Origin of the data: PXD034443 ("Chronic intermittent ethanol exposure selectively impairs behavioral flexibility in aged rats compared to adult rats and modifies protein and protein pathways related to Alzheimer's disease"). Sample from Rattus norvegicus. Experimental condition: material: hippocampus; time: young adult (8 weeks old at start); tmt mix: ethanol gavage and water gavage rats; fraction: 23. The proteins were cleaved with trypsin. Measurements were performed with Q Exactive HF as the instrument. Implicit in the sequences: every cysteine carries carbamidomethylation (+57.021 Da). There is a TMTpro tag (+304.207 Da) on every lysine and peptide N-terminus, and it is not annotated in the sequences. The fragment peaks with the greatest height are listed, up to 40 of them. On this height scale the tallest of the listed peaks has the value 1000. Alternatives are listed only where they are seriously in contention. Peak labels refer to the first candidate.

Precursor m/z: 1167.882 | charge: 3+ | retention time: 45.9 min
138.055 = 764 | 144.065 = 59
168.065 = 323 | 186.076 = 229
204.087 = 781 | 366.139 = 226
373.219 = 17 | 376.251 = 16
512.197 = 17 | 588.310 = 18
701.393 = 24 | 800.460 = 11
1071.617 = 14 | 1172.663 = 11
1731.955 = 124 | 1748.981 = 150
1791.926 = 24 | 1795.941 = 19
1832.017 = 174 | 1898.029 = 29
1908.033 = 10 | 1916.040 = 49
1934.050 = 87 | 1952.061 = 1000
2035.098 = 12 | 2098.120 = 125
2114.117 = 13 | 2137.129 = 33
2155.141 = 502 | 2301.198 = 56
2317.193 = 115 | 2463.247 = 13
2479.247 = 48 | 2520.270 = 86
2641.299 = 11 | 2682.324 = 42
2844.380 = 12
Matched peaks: 373.219 = y3 +PTR | 588.310 = y5 +TN | 701.393 = y6 +I | 800.460 = y7 +V | 1071.617 = y10 +GTL | 1172.663 = y11 +T | 376.251 = b1 +A | 138.055 = HexNAc fragment oxonium | 144.065 = HexNAc fragment oxonium | 168.065 = HexNAc-2H2O oxonium | 186.076 = HexNAc-H2O oxonium | 204.087 = HexNAc oxonium | 366.139 = HexHexNAc oxonium | 512.197 = HexHexNAcFuc oxonium | 1748.981 = Y0 | 1952.061 = Y1 | 2098.120 = Y1+Fuc | 2155.141 = Y2 | 2301.198 = Y2+Fuc | 2317.193 = Y3 | 2479.247 = Y4 | 2641.299 = Y5
Likeliest peptide: ANSTGTLVITNPTR plus an N-glycan near 1753 Da; its composition is open
Est. probability: 0.90
Neutral mass: 3500.624 Da